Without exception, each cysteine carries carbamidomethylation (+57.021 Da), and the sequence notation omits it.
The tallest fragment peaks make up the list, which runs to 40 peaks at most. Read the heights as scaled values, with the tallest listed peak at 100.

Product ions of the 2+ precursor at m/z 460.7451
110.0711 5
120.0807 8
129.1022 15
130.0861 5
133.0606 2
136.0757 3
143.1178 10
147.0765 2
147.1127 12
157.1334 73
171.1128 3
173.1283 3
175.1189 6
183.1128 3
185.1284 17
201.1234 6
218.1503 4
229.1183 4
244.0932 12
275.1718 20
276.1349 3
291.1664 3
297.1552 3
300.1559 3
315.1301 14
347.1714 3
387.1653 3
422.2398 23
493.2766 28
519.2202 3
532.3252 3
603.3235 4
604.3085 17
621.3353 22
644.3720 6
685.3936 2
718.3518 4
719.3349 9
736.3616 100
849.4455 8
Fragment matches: 147.1127 = y1 | 218.1503 = y2 | 275.1718 = y3 | 422.2398 = y4 | 493.2766 = y5 | 621.3353 = y6 | 736.3616 = y7 | 849.4455 = y8 | 185.1284 = b2 | 300.1559 = b3 | 129.1022 = y1-H2O | 130.0861 = y1-NH3 | 201.1234 = y2-NH3 | 604.3085 = y6-NH3 | 718.3518 = y7-H2O | 719.3349 = y7-NH3 | 157.1334 = a2 | 229.1183 = int. LD | 244.0932 = int. DQ | 276.1349 = int. AFG | 315.1301 = int. DQA | 347.1714 = int. QAF | 120.0807 = Imm-F
Match: ALDQAFGAK (99%)
Elemental formula: C41H65N11O13
Cleavages seen: 8 of 8
Precursor neutral mass: 919.476 Da
Peptide ends: one end was not made by the enzyme
Order taken from the database: none

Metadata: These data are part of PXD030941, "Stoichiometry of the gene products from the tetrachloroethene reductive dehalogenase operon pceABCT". The proteins had been digested by trypsin. Spectra from Orbitrap Exploris 480.